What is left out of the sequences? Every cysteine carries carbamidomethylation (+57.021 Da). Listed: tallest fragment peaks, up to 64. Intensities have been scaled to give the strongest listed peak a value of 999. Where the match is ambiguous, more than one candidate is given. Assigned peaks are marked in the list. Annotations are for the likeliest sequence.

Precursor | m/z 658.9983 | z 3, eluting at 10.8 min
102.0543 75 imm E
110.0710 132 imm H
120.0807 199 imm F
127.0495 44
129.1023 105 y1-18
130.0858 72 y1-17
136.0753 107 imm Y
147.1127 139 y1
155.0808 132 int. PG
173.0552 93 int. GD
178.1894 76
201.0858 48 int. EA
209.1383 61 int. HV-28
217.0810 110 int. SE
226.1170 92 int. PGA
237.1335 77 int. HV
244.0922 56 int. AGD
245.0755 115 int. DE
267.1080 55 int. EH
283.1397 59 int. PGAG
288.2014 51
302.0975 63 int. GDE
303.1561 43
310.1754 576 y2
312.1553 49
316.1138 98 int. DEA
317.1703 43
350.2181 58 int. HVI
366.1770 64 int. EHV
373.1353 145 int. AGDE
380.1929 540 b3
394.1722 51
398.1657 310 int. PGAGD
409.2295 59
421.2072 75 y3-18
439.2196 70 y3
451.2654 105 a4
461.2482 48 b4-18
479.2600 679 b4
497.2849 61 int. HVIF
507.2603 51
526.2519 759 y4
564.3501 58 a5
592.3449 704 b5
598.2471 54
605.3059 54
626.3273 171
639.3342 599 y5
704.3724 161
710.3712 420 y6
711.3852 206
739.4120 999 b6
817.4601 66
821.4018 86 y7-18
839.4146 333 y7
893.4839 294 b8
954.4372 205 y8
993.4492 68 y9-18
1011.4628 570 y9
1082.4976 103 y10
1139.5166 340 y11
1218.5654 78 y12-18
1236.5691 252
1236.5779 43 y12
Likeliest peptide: LEHVIFPGAGDEAISEYK
Match confidence: 99%
Error: -0.2 ppm | Cleavages seen: 15 of 17 | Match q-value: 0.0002 | Stretches of unproven order: L1-H3

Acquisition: The protease here was trypsin. Measurements were performed with Orbitrap Fusion Lumos as the instrument.